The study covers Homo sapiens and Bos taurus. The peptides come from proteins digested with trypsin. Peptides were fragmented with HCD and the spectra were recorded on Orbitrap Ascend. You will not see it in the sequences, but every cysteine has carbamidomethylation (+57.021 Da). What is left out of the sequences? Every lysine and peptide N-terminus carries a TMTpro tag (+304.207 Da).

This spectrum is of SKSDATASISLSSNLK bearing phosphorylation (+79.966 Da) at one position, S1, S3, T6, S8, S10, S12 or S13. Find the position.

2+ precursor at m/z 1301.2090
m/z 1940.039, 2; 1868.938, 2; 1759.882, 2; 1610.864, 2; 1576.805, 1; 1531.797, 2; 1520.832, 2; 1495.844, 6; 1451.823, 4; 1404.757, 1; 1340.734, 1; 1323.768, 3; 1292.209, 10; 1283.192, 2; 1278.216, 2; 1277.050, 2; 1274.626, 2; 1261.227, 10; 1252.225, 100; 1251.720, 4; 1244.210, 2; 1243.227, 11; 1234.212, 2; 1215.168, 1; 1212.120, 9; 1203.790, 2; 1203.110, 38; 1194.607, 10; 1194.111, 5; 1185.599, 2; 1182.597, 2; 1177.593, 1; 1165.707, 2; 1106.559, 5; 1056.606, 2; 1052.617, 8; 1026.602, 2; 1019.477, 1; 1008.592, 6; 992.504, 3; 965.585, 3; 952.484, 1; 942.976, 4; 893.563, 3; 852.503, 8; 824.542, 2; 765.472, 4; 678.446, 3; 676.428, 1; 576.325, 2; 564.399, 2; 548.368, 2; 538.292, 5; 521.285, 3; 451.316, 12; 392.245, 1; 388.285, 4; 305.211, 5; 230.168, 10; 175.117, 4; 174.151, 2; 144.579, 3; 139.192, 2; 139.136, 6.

Checked against b(1) at 392.245 and b(2) at 824.542: S3 fits, no fit for S1. Looking at b(4) at 1106.559, y(12) at 1495.844 and y(13) at 1610.864, the match is with S3, not with T6. A fit to b(4) at 1106.559, y(10) at 1323.768 and y(12) at 1495.844 is obtained with S3 and not with S8. S3 is the site: SKS(+79.97)DATASISLSSNLK.

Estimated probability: 0.99
Peak assignments:
intact tag	305.211
b(1)	392.245
y(1)	451.316
y(2)	564.399
y(3)	678.446
y(4)	765.472
b(2)	824.542
y(5)	852.503
b(3)-98	893.563
y(6)	965.585
b(4)-98	1008.592
y(7)	1052.617
y(15)-98(2+)	1056.606
b(4)	1106.559
y(8)	1165.707
b(5)	1177.593
b(7)-98	1251.720
prec-98(2+)	1252.225
prec-18(2+)	1292.209
y(10)	1323.768
b(9)-98	1451.823
y(12)	1495.844
b(9)-18	1531.797
y(13)	1610.864
y(14)-18	1759.882
b(14)-98	1940.039